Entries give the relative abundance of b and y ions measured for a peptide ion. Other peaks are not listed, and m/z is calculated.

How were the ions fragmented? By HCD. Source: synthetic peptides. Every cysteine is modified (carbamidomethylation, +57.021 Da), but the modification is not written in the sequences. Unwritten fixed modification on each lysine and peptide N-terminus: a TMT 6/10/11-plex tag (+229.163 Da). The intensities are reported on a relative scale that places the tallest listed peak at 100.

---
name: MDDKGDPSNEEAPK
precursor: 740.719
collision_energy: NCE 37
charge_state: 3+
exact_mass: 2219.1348
Mz: [237.168, 361.211, 376.276, 473.328, 474.765, 476.238, 503.276, 544.366, 560.789, 591.265, 609.315, 652.831, 673.408, 709.853, 774.374, 802.451, 815.446, 838.896, 872.960, 874.414, 916.494, 1003.526, 1100.578, 1120.571]
int: [1, 3, 8, 37, 2, 8, 1, 11, 100, 12, 1, 1, 5, 6, 4, 2, 5, 8, 3, 5, 2, 1, 24, 7]
ion: ["y2++", "b1", "y1", "y2", "b4++", "b2", "b5++", "y3", "b6++", "b3", "b7++", "b8++", "y4", "b9++", "b10++", "y5", "y11++", "b11++", "y12++", "b12++", "y6", "y7", "y8", "b6"]

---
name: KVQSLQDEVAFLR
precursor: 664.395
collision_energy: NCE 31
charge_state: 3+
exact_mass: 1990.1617
Mz: [175.119, 294.218, 343.752, 407.781, 451.297, 507.839, 571.869, 605.377, 629.382, 693.903, 734.420, 743.438, 778.956, 849.446, 852.490, 977.505, 1177.621]
int: [45, 17, 22, 50, 30, 48, 46, 22, 81, 85, 35, 70, 100, 26, 23, 32, 19]
ion: ["y1", "b1++", "b2++", "b3++", "b4++", "b5++", "b6++", "y5", "b7++", "b8++", "y6", "b9++", "b10++", "y7", "b11++", "y8", "y10"]

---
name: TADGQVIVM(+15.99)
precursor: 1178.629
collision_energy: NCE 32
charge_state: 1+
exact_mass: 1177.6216
Mz: [166.053, 265.122, 331.218, 402.255, 517.282, 574.303, 702.362, 801.430, 914.514, 1013.583]
int: [2, 2, 8, 8, 53, 11, 85, 100, 87, 41]
ion: ["y1", "y2", "b1", "b2", "b3", "b4", "b5", "b6", "b7", "b8"]

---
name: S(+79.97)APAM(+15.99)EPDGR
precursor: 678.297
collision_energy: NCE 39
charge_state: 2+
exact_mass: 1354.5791
Mz: [175.119, 232.140, 287.135, 397.169, 444.220, 444.698, 468.206, 573.263, 636.296, 888.388, 959.425]
int: [10, 100, 3, 15, 29, 2, 3, 4, 4, 3, 2]
ion: ["y1", "y2", "y5++", "b1", "y4", "y8++", "b2", "y5", "b4", "y8", "y9"]

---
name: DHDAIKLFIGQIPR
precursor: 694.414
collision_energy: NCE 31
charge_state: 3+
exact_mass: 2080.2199
Mz: [175.119, 272.172, 345.197, 385.256, 482.256, 569.835, 570.336, 597.283, 626.377, 650.919, 668.320, 683.420, 699.911, 707.461, 742.979, 756.453, 781.404, 784.964, 800.493, 830.488, 848.993, 869.022, 905.535, 943.572, 954.061]
int: [15, 17, 34, 3, 7, 36, 32, 62, 30, 14, 7, 16, 25, 8, 100, 19, 10, 9, 10, 20, 41, 51, 20, 17, 14]
ion: ["y1", "y2", "b1", "y3", "b2", "b6++", "y5", "b3", "b7++", "y9++", "b4", "y6", "b8++", "y10++", "y11++", "b9++", "b5", "b10++", "y12++", "y7", "b11++", "y13++", "b12++", "y8", "b13++"]

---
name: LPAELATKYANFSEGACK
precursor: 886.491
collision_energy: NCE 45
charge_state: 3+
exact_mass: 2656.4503
Mz: [343.254, 376.276, 440.307, 511.344, 536.306, 607.344, 640.387, 641.910, 664.365, 723.442, 753.471, 793.408, 815.982, 824.508, 880.440, 917.482, 925.556, 997.554, 1027.508, 1141.551, 1212.588, 1375.651]
int: [100, 35, 8, 11, 32, 12, 31, 4, 34, 2, 15, 12, 2, 10, 19, 2, 5, 2, 11, 8, 8, 5]
ion: ["b1", "y1", "b2", "b3", "y2", "y3", "b4", "b8++", "y4", "b9++", "b5", "y5", "b11++", "b6", "y6", "y12++", "b7", "b14++", "y7", "y8", "y9", "y10"]

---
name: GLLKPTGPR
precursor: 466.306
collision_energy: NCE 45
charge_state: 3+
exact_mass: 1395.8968
Mz: [175.119, 272.172, 287.192, 329.193, 400.276, 430.241, 435.812, 442.779, 484.339, 513.360, 527.294, 534.863, 555.863, 563.373, 870.618, 884.552, 997.636]
int: [54, 15, 57, 22, 100, 10, 84, 5, 4, 70, 61, 14, 5, 8, 3, 7, 3]
ion: ["y1", "y2", "b1", "y3", "b2", "y4", "b4++", "y6++", "b5++", "b3", "y5", "b6++", "y8++", "b7++", "b4", "y6", "y7"]

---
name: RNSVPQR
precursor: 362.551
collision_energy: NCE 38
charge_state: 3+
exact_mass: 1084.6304
Mz: [175.119, 193.639, 200.619, 250.661, 294.177, 303.178, 343.711, 386.271, 392.237, 400.230, 456.267, 499.299, 500.314, 586.331, 587.346, 686.415, 700.374]
int: [79, 12, 11, 9, 45, 12, 32, 5, 12, 100, 11, 7, 5, 11, 6, 8, 10]
ion: ["y1", "b1++", "y3++", "b2++", "b3++", "y2", "b4++", "b1", "b5++", "y3", "b6++", "y4", "b2", "y5", "b3", "b4", "y6"]

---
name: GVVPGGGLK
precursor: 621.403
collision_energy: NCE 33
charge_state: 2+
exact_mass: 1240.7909
Mz: [287.192, 376.276, 379.242, 386.260, 428.776, 485.328, 489.360, 546.381, 582.381, 603.403, 639.403, 660.424, 696.424, 753.446, 757.477, 856.545, 866.530, 955.614]
int: [10, 17, 6, 60, 3, 100, 2, 3, 1, 5, 2, 7, 1, 2, 86, 13, 3, 2]
ion: ["b1", "y1", "y6++", "b2", "y7++", "b3", "y2", "y3", "b4", "y4", "b5", "y5", "b6", "b7", "y6", "y7", "b8", "y8"]

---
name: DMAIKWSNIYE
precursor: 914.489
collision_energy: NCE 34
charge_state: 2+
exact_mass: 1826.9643
Mz: [311.124, 345.197, 476.238, 509.312, 547.275, 602.352, 645.868, 660.359, 702.889, 759.431, 840.963, 1017.617, 1168.620, 1203.696, 1281.704, 1352.741, 1404.771, 1483.782]
int: [7, 52, 9, 21, 17, 15, 21, 14, 100, 41, 17, 3, 5, 1, 2, 1, 1, 2]
ion: ["y2", "b1", "b2", "b5++", "b3", "b6++", "b7++", "b4", "b8++", "b9++", "b10++", "b5", "y7", "b6", "y8", "y9", "b8", "y10"]

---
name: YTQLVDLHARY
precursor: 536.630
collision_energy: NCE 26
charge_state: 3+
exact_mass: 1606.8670
Mz: [273.643, 330.185, 338.182, 387.698, 393.234, 409.219, 437.233, 493.775, 494.281, 546.278, 600.335, 608.328, 622.340, 635.853, 659.362, 713.904, 735.424, 774.389, 834.492, 873.458, 949.519, 986.542, 1062.603]
int: [24, 39, 5, 20, 4, 30, 18, 6, 15, 67, 9, 1, 100, 2, 28, 1, 81, 94, 9, 31, 40, 6, 10]
ion: ["y4++", "y5++", "y2", "y6++", "b1", "y3", "y7++", "y8++", "b2", "y4", "b8++", "y10++", "b3", "b9++", "y5", "b10++", "b4", "y6", "b5", "y7", "b6", "y8", "b7"]